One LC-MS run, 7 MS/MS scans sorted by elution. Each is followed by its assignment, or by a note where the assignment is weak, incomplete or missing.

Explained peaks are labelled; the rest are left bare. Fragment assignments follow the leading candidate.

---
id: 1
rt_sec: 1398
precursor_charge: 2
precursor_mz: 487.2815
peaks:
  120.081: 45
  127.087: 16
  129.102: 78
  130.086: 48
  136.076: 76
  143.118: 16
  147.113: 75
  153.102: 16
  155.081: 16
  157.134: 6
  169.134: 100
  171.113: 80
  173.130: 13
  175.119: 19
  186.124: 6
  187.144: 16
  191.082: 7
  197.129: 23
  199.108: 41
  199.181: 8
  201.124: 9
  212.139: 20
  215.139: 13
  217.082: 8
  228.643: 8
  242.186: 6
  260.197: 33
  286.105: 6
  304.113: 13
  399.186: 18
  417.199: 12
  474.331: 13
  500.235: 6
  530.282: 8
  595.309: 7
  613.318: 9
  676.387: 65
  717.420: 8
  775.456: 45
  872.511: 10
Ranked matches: no confident match

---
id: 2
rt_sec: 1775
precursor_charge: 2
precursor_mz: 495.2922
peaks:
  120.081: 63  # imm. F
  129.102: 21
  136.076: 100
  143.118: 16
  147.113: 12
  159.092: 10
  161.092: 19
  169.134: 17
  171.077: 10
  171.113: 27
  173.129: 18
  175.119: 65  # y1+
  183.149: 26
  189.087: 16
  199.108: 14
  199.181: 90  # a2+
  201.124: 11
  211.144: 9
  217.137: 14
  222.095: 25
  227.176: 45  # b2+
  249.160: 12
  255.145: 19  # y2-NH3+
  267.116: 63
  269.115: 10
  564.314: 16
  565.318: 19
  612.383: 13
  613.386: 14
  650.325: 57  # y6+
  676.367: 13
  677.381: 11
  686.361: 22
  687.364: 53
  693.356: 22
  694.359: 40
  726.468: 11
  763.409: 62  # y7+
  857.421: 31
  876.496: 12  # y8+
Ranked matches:
* ILIGSSFPR: good, 85%
Calculated monoisotopic mass: 988.5706 Da
Precursor error: -0.7 ppm

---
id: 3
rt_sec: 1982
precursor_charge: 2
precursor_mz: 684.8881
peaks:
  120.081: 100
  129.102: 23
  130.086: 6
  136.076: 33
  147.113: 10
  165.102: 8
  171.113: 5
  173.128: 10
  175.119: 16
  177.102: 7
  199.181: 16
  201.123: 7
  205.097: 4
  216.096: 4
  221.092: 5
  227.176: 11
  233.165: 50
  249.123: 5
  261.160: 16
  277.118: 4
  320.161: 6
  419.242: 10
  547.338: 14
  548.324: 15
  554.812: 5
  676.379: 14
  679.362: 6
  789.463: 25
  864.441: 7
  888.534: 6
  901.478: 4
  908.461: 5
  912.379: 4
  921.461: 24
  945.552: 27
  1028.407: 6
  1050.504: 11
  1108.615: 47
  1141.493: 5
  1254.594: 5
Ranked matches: not identified

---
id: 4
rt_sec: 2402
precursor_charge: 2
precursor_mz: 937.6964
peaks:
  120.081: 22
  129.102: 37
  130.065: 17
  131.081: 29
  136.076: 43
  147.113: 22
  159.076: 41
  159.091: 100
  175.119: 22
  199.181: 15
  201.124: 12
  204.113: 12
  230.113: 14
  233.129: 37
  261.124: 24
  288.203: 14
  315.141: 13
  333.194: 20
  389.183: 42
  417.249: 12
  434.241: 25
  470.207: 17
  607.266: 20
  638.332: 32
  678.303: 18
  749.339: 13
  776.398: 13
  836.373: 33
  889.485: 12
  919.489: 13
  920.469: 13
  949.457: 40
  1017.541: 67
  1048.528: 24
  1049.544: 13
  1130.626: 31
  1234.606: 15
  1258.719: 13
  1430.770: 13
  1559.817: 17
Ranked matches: not identified

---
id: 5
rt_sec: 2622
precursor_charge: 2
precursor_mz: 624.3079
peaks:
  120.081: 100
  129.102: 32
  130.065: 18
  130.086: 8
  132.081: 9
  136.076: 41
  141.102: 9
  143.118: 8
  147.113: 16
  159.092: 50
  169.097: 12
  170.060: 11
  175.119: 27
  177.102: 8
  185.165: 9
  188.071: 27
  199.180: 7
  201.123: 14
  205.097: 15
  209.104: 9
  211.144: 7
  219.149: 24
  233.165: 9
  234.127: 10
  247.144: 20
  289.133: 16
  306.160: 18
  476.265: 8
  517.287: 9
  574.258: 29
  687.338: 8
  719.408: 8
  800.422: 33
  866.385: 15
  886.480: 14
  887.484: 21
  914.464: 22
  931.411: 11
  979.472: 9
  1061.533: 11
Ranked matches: unknown

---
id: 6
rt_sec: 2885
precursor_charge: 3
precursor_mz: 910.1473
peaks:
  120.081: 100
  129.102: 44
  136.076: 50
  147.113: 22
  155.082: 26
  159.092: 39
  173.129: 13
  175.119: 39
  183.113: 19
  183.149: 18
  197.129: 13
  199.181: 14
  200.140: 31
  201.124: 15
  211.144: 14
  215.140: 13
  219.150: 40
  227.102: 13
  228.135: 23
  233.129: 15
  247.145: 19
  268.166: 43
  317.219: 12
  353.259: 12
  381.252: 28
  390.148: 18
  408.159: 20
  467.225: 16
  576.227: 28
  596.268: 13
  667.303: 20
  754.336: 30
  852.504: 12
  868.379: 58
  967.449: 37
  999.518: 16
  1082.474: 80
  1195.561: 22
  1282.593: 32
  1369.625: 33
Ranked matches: no confident match

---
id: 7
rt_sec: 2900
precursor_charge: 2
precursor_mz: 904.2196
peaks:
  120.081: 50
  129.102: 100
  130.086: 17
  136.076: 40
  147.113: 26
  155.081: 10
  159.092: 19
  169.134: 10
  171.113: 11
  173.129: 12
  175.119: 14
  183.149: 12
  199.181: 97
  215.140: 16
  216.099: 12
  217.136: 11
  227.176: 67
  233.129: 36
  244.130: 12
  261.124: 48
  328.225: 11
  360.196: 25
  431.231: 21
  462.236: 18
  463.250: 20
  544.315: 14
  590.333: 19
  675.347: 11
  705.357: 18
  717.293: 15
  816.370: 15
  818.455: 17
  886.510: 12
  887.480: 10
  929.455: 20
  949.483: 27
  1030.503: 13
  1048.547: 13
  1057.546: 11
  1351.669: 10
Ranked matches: no reliable match
Several fragments fit a peptide of similar m/z: LLTPGFHYDVLKPYVALMAESTNVMLDKWEK (4+), giving y1+ 147.11, b2+ 227.18, b3+ 328.23, y3+ 462.24, y4+ 590.33, y5+ 705.36, y7+ 949.48, y8+ 1048.55

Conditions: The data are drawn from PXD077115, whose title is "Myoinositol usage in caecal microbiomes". Source organism: Gallus gallus. The study asks how gut bacteria of laying hens use myo-inositol, using anaerobic enrichment cultures from ileal and caecal digesta of three hens grown in minimal medium without myo-inositol, with unlabelled myo-inositol or with 13C-labelled myo-inositol. Cultures were sampled over a 36 h time course for metaproteomics with protein stable-isotope probing and 13C-NMR metabolomics. The protease used was trypsin. Acquired on Q Exactive HF with HCD.